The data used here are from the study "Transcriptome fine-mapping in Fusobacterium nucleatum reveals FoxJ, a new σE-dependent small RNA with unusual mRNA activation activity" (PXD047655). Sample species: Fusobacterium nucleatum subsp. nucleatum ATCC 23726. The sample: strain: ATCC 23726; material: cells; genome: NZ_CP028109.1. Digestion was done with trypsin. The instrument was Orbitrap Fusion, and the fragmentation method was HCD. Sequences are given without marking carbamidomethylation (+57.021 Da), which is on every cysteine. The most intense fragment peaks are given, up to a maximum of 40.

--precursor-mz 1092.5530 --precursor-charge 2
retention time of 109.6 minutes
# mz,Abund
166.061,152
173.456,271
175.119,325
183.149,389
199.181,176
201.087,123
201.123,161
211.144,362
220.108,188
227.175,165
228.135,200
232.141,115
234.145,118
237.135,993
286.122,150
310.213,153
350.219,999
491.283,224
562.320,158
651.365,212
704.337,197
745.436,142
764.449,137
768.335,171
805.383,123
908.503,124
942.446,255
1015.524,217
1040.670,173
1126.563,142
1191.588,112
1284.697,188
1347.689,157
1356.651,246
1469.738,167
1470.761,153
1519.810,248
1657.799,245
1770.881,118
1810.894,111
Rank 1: VHLLGMLTEAIHTPFM(ox)SDR (highly likely, 90%)
Modified residues: oxidation on M16
Formula: C96H154N26O28S2
Error: +2.2 ppm
Cleavages seen: 6 of 18
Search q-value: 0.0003
Protein: Lysine 5,6-aminomutase alpha subunit (FN1863, Q8RHX7)
Precursor neutral mass: 2183.091 Da
Residues the ladder does not order: V1-H2, L4-M6, T8-T13, P14-D18
Peak annotations: [(175.12, "y_1"), (768.34, "y_6"), (237.14, "b_2"), (350.22, "b_3"), (651.37, "b_6"), (764.45, "b_7"), (704.34, "y_6-CH4SO"), (805.38, "y_7-CH4SO"), (942.45, "y_8-CH4SO"), (1126.56, "y_10-CH4SO"), (1356.65, "y_12-CH4SO"), (1469.74, "y_13-CH4SO"), (1657.80, "y_15-CH4SO"), (1770.88, "y_16-CH4SO")]